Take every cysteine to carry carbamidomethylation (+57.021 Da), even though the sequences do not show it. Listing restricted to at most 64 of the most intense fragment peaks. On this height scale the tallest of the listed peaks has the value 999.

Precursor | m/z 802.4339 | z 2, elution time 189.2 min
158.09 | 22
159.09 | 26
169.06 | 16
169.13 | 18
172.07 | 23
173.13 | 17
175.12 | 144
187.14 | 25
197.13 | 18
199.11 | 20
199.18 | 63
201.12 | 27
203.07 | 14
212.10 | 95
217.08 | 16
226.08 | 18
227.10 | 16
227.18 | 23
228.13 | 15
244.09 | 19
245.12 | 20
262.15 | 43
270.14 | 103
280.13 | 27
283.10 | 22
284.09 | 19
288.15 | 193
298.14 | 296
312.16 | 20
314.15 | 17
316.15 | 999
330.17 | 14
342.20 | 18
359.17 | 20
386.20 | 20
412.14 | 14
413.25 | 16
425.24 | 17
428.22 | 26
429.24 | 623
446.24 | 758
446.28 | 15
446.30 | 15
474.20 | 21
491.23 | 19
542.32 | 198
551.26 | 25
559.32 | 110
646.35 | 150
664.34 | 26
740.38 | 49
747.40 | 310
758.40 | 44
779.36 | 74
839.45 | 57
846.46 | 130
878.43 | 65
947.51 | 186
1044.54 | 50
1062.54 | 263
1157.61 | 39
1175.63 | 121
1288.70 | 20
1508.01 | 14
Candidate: (+27.99)-SSLLLDTVTSIPSSR
Match confidence: very likely, 85%
Competing matches: something unlisted - long shot, 15%
PTMs: formylation on the N-terminus | Formula: C68H118N18O26 | Mass error: +4.2 ppm | Backbone bonds with an ion: 12 of 14 | From protein: Microtubule-associated protein 1A (Map1a, Q9QYR6) | Protein positions: 864-878 | Organism: Mus musculus | Neutral mass: 1602.853 Da
Fragment matches: {"158.09": "y1-17", "173.13": "internal-SL-28", "175.12": "y1", "199.18": "internal-LL-28", "201.12": "internal-SL", "203.07": "b2", "217.08": "internal-DT", "227.18": "internal-LL", "245.12": "y2-17", "262.15": "y2", "288.15": "a3", "298.14": "b3-18", "312.16": "internal-LDT-18", "316.15": "b3", "330.17": "internal-LDT", "342.20": "internal-LLD", "428.22": "y4-18", "429.24": "b4", "446.24": "y4", "542.32": "b5", "559.32": "y5", "646.35": "y6", "740.38": "b7-18", "747.40": "y7", "758.40": "b7", "839.45": "b8-18", "846.46": "y8", "947.51": "y9", "1044.54": "y10-18", "1062.54": "y10", "1157.61": "y11-18", "1175.63": "y11", "1288.70": "y12"}

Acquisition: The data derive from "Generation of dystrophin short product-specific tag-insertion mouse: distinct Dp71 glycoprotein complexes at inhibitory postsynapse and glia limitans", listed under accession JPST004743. Species: Mus musculus. The study built a mouse with a hemagglutinin (HA) tag inserted specifically into the short dystrophin product Dp71, to follow native Dp71 expression in the brain. Anti-HA pull-downs were used to find Dp71 binding partners in synaptic and glial complexes. The one run deposited comes from the tag-insertion (transgenic) mouse. Anti-HA immunoprecipitation of Dp71 complexes from adult mouse brain tissue; LC-MS/MS on a Q Exactive. Digested with trypsin. Spectra from Q Exactive, fragmentation method HCD.